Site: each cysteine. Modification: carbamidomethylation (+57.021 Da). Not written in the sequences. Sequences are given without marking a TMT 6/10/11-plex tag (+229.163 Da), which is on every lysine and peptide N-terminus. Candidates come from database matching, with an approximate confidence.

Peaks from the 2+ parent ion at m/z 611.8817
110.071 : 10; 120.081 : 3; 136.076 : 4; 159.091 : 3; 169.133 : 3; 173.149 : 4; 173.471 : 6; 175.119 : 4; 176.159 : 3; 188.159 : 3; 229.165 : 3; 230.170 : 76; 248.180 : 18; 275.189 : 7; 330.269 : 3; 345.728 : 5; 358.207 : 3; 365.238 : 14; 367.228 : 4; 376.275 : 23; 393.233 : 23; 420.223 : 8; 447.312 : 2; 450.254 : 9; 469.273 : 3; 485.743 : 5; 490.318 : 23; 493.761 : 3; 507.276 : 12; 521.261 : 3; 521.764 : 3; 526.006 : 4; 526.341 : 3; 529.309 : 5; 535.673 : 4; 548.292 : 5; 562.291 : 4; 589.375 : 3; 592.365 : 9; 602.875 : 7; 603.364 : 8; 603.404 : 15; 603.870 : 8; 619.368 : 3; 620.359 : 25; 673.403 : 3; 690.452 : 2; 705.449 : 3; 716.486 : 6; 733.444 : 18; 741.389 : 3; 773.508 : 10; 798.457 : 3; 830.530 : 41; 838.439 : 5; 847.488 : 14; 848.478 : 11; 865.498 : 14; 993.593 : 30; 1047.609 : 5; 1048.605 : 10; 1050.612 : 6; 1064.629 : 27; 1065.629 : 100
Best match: YGGLLNK, 0.99
Molecular formula: C51[13C]8H97N11[15N]2O14
Theoretical neutral mass: 1221.7487 Da
Precursor mass error: +0.1 ppm
Cleavages seen: 6 of 6
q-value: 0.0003
Protein: beta-glucosidase (CTHT_0070390, G0SHK8)
Matched peaks: immonium Y = 136.076, intact tag = 230.170, a1 = 365.238, y1 = 376.275, b1 = 393.233, b2 = 450.254, y2 = 490.318, b3 = 507.276, a4 = 592.365, prec-H2O²⁺ = 602.875, prec-NH3²⁺ = 603.364, y3 = 603.404, prec-NH3²⁺ iso1 = 603.870, b4 = 620.359, a5 = 705.449, y4 = 716.486, b5 = 733.444, y5 = 773.508, y6 = 830.530, b6 = 847.488

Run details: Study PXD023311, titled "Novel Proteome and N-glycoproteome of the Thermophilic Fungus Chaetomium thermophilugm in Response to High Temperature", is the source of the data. organism=Thermochaetoides thermophila. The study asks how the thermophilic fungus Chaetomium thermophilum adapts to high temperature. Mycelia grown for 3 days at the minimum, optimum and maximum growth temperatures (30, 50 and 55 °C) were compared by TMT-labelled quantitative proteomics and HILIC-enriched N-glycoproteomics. The sample: strain: CGMCC 3.17990; material: mycelium; medium: CCM medium; time: 3 days growth; temperature: 30, 50 and 55 °C mixed in one TMT set; fraction: 6. The protease used was trypsin. The measurements used Q Exactive Plus as the mass spectrometer and HCD for fragmentation.